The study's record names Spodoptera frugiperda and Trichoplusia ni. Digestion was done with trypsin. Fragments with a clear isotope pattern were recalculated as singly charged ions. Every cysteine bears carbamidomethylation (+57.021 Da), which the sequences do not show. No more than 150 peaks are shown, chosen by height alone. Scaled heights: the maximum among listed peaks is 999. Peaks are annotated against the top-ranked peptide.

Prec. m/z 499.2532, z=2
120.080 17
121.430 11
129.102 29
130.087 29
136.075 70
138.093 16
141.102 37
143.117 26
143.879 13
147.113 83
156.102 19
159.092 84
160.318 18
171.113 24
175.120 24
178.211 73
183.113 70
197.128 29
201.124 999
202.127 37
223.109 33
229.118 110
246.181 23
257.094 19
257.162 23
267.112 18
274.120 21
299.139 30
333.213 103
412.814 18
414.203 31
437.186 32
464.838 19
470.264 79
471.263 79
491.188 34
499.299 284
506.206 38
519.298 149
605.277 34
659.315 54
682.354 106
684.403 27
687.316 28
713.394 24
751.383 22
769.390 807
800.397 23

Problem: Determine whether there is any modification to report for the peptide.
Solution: No, there is none to report.

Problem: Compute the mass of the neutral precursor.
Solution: Take the m/z, subtract 1.00728, multiply what remains by 2, and you get 996.492 Da.

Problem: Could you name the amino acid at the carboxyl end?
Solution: It is lysine (K).

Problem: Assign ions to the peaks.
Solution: 129.102 y_1-H2O; 130.087 y_1-NH3; 136.075 immonium Y; 147.113 y_1; 159.092 immonium W; 201.124 a_2; 202.127 a_2 iso1; 229.118 b_2; 246.181 y_2; 274.120 int. WS; 333.213 y_3; 437.186 int. SYW; 519.298 y_4; 682.354 y_5; 751.383 y_6-H2O; 769.390 y_6

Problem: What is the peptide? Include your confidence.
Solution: DLSYWSVK, 99%

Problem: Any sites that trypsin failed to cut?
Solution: No site was missed.

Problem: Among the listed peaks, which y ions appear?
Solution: y1, y2, y3, y4, y5 and y6.